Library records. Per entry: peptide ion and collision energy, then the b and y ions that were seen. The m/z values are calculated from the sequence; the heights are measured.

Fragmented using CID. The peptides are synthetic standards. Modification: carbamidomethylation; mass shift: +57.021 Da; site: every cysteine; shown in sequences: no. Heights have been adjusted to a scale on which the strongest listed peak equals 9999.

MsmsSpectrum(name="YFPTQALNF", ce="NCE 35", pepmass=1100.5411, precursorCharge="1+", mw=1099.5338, mz=[311.139, 393.213, 408.192, 464.250, 509.239, 592.309, 637.298, 693.357, 708.335, 790.409, 821.419, 935.462, 937.478], RelativeIntensity=[27, 34, 31, 65, 28, 484, 529, 106, 1876, 9999, 3183, 1875, 278], assignment=["b_2", "y_3", "b_3", "y_4", "b_4", "y_5", "b_5", "y_6", "b_6", "y_7", "b_7", "b_8", "y_8"])

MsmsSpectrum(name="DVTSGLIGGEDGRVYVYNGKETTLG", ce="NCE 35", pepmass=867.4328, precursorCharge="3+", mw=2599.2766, mz=[290.171, 316.150, 353.193, 391.219, 403.182, 410.214, 460.204, 520.261, 541.280, 573.288, 629.307, 648.356, 672.346, 678.841, 686.372, 705.378, 743.393, 750.396, 760.373, 800.415, 809.907, 819.421, 836.420, 891.439, 929.453, 929.457, 948.460, 957.963, 976.971, 982.484, 1014.505, 1041.019, 1044.484, 1071.047, 1081.552, 1099.558, 1101.506, 1105.540, 1143.074, 1156.064, 1193.598, 1206.588, 1244.616, 1257.607, 1343.684, 1356.675, 1499.785, 1519.739, 1556.807, 1618.807, 1895.913], RelativeIntensity=[161, 175, 161, 170, 264, 167, 165, 59, 174, 579, 756, 415, 591, 914, 1030, 1276, 469, 848, 1518, 695, 2556, 1048, 9999, 810, 1271, 1271, 905, 3064, 389, 1319, 1688, 123, 140, 249, 561, 630, 218, 512, 278, 1236, 632, 5229, 359, 288, 91, 223, 10, 104, 11, 55, 22], assignment=["y_3", "b_3", "y_7^2+", "y_4", "b_4", "y_8^2+", "b_5", "y_5", "y_10^2+", "b_6", "b_13^2+", "y_6", "y_12^2+", "b_14^2+", "b_7", "y_7", "b_8", "y_13^2+", "b_15^2+", "b_9", "b_16^2+", "y_8", "y_15^2+", "b_17^2+", "y_17^2+", "b_10", "b_18^2+", "y_18^2+", "b_19^2+", "y_9", "y_19^2+", "b_20^2+", "b_11", "y_20^2+", "y_10", "y_21^2+", "b_12", "b_21^2+", "y_22^2+", "b_22^2+", "y_23^2+", "b_23^2+", "y_11", "b_13", "y_12", "b_14", "y_13", "b_15", "y_14", "b_16", "b_18"])

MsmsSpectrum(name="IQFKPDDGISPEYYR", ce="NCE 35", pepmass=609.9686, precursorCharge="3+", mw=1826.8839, mz=[175.119, 242.150, 251.126, 315.648, 338.182, 364.174, 365.200, 389.218, 407.690, 422.714, 451.224, 464.232, 492.743, 501.246, 507.766, 517.313, 550.256, 551.282, 599.809, 614.366, 630.288, 656.296, 664.330, 720.344, 727.341, 729.393, 745.862, 793.878, 814.373, 827.393, 844.420, 857.907, 901.441, 927.457, 984.479, 1014.525, 1099.505, 1101.557, 1311.585], RelativeIntensity=[78, 1565, 107, 47, 352, 9408, 352, 590, 9999, 205, 484, 109, 7, 1288, 4133, 326, 67, 7675, 224, 14, 1220, 162, 168, 362, 9940, 663, 253, 7719, 6782, 49, 300, 593, 1787, 142, 159, 3801, 32, 2293, 59], assignment=["y_1", "b_2", "y_3^2+", "y_4^2+", "y_2", "y_5^2+", "b_6^2+", "b_3", "y_6^2+", "b_7^2+", "b_8^2+", "y_7^2+", "y_8^2+", "y_3", "b_9^2+", "b_4", "y_9^2+", "b_10^2+", "b_11^2+", "b_5", "y_4", "y_11^2+", "b_12^2+", "y_12^2+", "y_5", "b_6", "b_13^2+", "y_13^2+", "y_6", "b_14^2+", "b_7", "y_14^2+", "b_8", "y_7", "y_8", "b_9", "y_9", "b_10", "y_11"])

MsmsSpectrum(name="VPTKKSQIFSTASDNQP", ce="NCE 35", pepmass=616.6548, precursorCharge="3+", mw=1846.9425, mz=[197.128, 244.129, 298.176, 321.203, 358.172, 385.232, 426.271, 441.774, 473.199, 515.308, 554.366, 558.824, 560.231, 631.268, 641.398, 644.867, 688.383, 732.316, 745.896, 769.457, 802.918, 819.348, 826.418, 866.947, 874.944, 882.541, 966.416, 1029.609, 1079.500, 1116.641, 1490.785, 1604.828], RelativeIntensity=[12, 34, 13, 7, 43, 29, 21, 112, 243, 149, 46, 141, 116, 15, 3, 467, 419, 12, 634, 29, 928, 35, 19, 9999, 15, 3, 12, 16, 2, 10, 1, 1], assignment=["b_2", "y_2", "b_3", "b_6^2+", "y_3", "b_7^2+", "b_4", "b_8^2+", "y_4", "b_9^2+", "b_5", "b_10^2+", "y_5", "y_6", "b_6", "b_12^2+", "b_13^2+", "y_7", "b_14^2+", "b_7", "b_15^2+", "y_8", "y_15^2+", "b_16^2+", "y_16^2+", "b_8", "y_9", "b_9", "y_10", "b_10", "b_14", "b_15"])